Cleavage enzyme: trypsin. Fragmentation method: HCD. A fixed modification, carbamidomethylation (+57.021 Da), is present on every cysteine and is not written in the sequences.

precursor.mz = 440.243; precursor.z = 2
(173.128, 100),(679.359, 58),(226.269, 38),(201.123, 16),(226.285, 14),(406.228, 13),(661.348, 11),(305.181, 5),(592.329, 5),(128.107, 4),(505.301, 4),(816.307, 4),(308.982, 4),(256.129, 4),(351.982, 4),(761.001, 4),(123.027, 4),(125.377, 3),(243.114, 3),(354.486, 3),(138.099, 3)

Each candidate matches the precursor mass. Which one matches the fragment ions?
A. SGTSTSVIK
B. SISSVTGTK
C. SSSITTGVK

B, peptide SISSVTGTK. Ion matches (b and y): 0 for A, 6 for B and 1 for C.

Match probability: 99%
What each peak is: 173.128 -> a2, 201.123 -> b2, 305.181 -> y3, 406.228 -> y4, 505.301 -> y5, 592.329 -> y6, 661.348 -> y7-H2O, 679.359 -> y7